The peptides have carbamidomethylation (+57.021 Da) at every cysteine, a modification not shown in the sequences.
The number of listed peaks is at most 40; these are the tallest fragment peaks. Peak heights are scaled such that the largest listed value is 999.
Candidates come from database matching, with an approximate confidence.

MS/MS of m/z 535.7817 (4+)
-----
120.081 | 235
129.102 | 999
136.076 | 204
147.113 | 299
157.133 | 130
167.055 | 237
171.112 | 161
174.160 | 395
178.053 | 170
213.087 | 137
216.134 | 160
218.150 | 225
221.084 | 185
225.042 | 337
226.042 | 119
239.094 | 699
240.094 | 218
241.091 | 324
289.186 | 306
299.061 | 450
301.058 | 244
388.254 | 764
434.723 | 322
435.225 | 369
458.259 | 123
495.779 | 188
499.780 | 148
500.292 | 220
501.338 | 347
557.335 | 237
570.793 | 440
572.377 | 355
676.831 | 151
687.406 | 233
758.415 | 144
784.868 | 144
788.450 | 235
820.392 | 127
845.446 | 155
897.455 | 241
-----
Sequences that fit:
* SKELVFGHQNPDTDAIVAAK (99%)
Modified residues: none | Precursor error: +0.8 ppm | Share of listed intensity explained: 46% | Bond coverage: 11 of 19 | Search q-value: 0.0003 | Measured neutral mass: 2139.098 Da
Peak annotations:
imm(F) 120.081
y1-H2O 129.102
y1 147.113
b2 216.134
y2 218.150
y3 289.186
y4 388.254
b4 458.259
y5 501.338
b10++ 570.793
y6 572.377
b12++ 676.831
y7 687.406
b14++ 784.868
y8 788.450
b15++ 820.392

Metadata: Proteins were digested with trypsin. Measurements were performed with Q Exactive HF as the instrument.